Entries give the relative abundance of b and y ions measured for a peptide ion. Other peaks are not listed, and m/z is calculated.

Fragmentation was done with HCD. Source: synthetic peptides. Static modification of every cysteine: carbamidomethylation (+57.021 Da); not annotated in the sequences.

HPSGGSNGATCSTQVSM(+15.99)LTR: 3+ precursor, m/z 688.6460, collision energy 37
> 175.119: 43 <y1+>
> 235.119: 100 <b2+>
> 276.167: 16 <y2+>
> 319.138: 12 <b7++>
> 347.649: 33 <b8++>
> 436.194: 12 <b5+>
> 623.318: 75 <y5+>
> 637.269: 11 <b7+>
> 694.290: 70 <b8+>
> 722.387: 48 <y6+>
> 765.327: 85 <b9+>
> 850.445: 15 <y7+>
> 866.375: 17 <b10+>
> 951.493: 15 <y8+>
> 1026.406: 9 <b11+>

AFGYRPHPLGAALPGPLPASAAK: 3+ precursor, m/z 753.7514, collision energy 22
> 147.113: 1 <y1+>
> 218.150: 1 <y2+>
> 219.113: 1 <b2+>
> 289.187: 1 <y3+>
> 376.219: 1 <y4+>
> 377.727: 2 <y8++>
> 406.237: 1 <y9++>
> 415.209: 1 <b7++>
> 454.764: 34 <y10++>
> 463.735: 1 <b8++>
> 511.306: 4 <y11++>
> 520.277: 6 <b9++>
> 544.309: 3 <y6+>
> 548.788: 3 <b10++>
> 584.307: 10 <b11++>
> 595.299: 1 <b5+>
> 619.825: 52 <b12++>
> 676.367: 100 <b13++>
> 692.352: 1 <b6+>
> 715.922: 3 <y16++>
> 724.893: 3 <b14++>
> 753.404: 14 <b15++>
> 811.467: 4 <y9+>
> 829.410: 5 <b7+>
> 858.473: 1 <b17++>
> 908.520: 58 <y10+>
> 942.518: 1 <b19++>
> 1021.071: 1 <y21++>
> 1021.604: 4 <y11+>
> 1057.071: 1 <b22++>
> 1092.641: 1 <y12+>
> 1163.678: 1 <y13+>
> 1220.700: 1 <y14+>
> 1238.643: 1 <b12+>
> 1351.727: 7 <b13+>

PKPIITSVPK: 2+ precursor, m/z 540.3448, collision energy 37
> 147.113: 42 <y1+>
> 226.155: 100 <b2+>
> 244.166: 99 <y2+>
> 343.234: 9 <y3+>
> 427.771: 22 <y8++>
> 430.266: 9 <y4+>
> 491.818: 4 <y9++>
> 531.314: 26 <y5+>
> 644.398: 44 <y6+>
> 757.482: 16 <y7+>
> 836.524: 5 <b8+>
> 854.535: 95 <y8+>
> 982.630: 2 <y9+>

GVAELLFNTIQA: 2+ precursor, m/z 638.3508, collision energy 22
> 218.114: 100 <y2+>
> 228.134: 17 <b3+>
> 357.177: 17 <b4+>
> 470.261: 41 <b5+>
> 546.288: 32 <y5+>
> 583.345: 57 <b6+>
> 693.357: 41 <y6+>
> 730.413: 21 <b7+>
> 919.525: 35 <y8+>
> 945.504: 25 <b9+>
> 1058.588: 21 <b10+>

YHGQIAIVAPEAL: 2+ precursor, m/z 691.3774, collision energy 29
> 132.102: 10 <y1+>
> 203.139: 17 <y2+>
> 301.130: 7 <b2+>
> 332.182: 4 <y3+>
> 335.669: 1 <b6++>
> 358.151: 2 <b3+>
> 392.211: 6 <b7++>
> 429.234: 100 <y4+>
> 441.745: 13 <b8++>
> 477.264: 7 <b9++>
> 486.210: 8 <b4+>
> 500.271: 26 <y5+>
> 525.790: 2 <b10++>
> 590.311: 1 <b11++>
> 599.294: 11 <b5+>
> 625.830: 1 <b12++>
> 670.331: 24 <b6+>
> 783.415: 31 <b7+>
> 882.483: 35 <b8+>
> 953.520: 56 <b9+>
> 1050.573: 1 <b10+>
> 1179.616: 5 <b11+>
> 1250.653: 2 <b12+>